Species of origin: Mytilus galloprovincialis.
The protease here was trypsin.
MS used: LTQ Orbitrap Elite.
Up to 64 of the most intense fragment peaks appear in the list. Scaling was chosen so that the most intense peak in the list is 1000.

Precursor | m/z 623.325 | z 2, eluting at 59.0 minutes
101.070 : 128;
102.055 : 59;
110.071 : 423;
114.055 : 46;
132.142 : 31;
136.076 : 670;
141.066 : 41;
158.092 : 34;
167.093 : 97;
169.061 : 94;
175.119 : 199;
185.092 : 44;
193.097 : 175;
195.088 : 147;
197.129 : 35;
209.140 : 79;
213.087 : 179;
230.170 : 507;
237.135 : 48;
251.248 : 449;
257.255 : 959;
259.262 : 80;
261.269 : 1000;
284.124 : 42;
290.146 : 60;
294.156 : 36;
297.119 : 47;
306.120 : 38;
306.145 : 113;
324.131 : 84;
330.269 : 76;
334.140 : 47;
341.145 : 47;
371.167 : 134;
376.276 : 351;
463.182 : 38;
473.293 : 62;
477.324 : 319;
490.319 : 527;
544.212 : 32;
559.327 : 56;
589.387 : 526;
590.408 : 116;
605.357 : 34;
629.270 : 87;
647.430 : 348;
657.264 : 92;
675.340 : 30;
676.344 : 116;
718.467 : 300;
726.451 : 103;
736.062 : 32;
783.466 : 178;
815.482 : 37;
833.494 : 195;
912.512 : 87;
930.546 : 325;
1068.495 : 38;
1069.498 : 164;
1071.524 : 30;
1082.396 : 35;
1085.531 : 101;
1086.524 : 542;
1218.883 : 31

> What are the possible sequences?
(+42.01)-AGYEGHVNK(+229.16)
Assignment confidence: near certain, 99%

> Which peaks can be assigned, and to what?
immonium E 102.055 | immonium H 110.071 | b1 114.055 | immonium Y 136.076 | intact tag 230.170 | int. GHV 294.156 | int. EGH-H2O 306.120 | a3 306.145 | int. EGH 324.131 | b3 334.140 | y1 376.276 | b4 463.182 | y2-NH3 473.293 | y2 490.319 | y3 589.387 | a6 629.270 | b6 657.264 | y4 726.451 | y5 783.466 | y6 912.512

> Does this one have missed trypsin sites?
No site was missed.

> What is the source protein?
Heterogeneous nuclear ribonucleoprotein L (MGAL_10B087621, A0A8B6DVD9), residues 2 to 10; number of other genes with the same peptide: 1.

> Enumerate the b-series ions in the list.
b1, b3, b4 and b6.

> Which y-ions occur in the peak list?
y1, y2, y3, y4, y5 and y6.